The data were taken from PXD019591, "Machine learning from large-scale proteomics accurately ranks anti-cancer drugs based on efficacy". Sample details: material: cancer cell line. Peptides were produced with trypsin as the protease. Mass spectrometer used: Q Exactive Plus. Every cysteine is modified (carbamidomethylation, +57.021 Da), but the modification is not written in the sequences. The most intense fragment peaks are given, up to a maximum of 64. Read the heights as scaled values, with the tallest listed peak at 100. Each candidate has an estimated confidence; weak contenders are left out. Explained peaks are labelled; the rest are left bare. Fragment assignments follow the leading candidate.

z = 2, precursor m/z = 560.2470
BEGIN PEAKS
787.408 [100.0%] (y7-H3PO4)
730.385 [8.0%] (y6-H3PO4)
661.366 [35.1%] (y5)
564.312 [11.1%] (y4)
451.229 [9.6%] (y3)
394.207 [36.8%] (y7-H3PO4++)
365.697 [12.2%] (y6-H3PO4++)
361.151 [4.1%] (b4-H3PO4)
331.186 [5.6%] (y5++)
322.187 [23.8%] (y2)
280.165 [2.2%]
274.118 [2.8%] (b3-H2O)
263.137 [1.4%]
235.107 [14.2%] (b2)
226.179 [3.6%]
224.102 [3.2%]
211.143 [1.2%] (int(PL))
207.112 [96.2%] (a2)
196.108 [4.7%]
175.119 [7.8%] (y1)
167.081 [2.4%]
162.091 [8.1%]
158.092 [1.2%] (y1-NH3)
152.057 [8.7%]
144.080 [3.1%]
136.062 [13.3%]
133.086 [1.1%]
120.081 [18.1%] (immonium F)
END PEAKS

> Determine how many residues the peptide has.
Residues: 9.

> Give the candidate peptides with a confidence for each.
SFGS[+79.9663]PLEFR, probability 0.99

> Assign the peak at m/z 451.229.
That's y3 at m/z 451.229, in other words the last 3 residues (EFR), charge 1+.